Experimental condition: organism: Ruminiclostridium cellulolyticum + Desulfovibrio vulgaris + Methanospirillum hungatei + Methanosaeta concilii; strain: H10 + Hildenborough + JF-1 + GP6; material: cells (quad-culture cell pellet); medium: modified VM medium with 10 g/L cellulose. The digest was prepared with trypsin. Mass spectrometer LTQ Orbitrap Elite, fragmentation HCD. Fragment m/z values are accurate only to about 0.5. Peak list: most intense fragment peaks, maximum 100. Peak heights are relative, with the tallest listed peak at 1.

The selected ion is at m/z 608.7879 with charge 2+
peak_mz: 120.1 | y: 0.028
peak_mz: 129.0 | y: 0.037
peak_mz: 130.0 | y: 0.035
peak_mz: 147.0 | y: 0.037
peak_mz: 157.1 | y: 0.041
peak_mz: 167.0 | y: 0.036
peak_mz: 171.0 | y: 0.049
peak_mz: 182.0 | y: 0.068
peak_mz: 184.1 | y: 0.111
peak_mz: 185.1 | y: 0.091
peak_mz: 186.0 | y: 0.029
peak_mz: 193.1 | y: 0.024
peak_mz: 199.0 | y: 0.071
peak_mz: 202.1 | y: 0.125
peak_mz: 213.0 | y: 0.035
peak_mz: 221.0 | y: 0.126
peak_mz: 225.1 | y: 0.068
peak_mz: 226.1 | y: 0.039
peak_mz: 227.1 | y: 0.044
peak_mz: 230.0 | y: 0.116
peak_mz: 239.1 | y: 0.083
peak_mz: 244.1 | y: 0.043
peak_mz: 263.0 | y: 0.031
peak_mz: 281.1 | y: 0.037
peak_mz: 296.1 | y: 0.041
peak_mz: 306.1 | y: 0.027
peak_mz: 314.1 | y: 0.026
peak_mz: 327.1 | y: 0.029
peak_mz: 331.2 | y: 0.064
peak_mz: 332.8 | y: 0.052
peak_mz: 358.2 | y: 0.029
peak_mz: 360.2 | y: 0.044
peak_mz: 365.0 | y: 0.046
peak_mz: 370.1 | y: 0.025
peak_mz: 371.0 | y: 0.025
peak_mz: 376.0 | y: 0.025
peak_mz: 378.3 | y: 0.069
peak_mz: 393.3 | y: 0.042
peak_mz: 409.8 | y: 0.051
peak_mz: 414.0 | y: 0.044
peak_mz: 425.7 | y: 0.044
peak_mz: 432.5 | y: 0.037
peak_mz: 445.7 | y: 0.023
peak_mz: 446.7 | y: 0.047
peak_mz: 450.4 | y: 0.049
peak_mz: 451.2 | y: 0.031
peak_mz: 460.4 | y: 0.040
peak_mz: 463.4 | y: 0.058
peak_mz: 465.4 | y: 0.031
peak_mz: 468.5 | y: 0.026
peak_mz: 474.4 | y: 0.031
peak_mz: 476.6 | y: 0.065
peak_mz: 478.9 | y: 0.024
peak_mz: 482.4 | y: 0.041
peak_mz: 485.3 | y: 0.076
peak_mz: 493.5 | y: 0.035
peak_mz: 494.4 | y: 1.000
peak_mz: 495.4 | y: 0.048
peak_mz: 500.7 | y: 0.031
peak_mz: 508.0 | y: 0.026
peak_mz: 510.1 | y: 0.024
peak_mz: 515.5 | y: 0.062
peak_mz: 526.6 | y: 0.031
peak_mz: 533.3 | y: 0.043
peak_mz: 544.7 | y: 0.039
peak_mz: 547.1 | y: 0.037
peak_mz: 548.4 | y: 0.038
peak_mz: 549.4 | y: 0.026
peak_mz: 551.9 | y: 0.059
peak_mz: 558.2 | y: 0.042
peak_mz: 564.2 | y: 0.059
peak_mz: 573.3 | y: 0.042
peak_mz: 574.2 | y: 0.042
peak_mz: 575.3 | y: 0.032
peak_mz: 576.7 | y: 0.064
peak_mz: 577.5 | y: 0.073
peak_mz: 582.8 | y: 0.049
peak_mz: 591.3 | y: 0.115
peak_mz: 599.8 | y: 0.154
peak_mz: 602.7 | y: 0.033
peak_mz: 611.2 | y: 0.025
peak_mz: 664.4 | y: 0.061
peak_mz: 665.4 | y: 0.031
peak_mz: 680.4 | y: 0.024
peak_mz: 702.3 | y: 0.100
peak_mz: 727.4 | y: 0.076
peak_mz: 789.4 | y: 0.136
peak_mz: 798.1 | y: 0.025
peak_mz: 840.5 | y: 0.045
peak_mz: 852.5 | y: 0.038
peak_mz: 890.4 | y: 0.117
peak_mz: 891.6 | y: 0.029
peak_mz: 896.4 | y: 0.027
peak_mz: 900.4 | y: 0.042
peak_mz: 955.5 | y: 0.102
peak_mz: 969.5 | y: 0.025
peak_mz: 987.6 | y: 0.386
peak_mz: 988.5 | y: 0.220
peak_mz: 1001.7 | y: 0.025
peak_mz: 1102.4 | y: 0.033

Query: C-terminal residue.
Lysine, K.

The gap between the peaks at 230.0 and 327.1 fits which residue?
Subtraction gives 97.1, which matches the residue mass of proline (P) (97.1).

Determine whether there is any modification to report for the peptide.
No.

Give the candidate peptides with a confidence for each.
NDPTSELESPK
Conf.: very strong

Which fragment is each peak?
244.1 y2, 331.2 y3, 573.3 y5, 702.3 y6, 789.4 y7, 890.4 y8, 987.6 y9, 494.4 y9++, 230.0 b2, 327.1 b3, 314.1 y3-NH3, 969.5 y9-H2O, 213.0 b2-NH3, 955.5 b9-H2O, 202.1 a2, 599.8 parent-H2O++, 891.6 y8 isotope, 988.5 y9 isotope

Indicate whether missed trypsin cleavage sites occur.
No, none.

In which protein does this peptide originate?
Tyrosine recombinase XerC (xerC, B8I2V9, Ruminiclostridium cellulolyticum), residues 92 to 102.

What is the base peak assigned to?
You are looking at y9++ at m/z 494.4, which corresponds to the last 9 residues (PTSELESPK), charge 2+.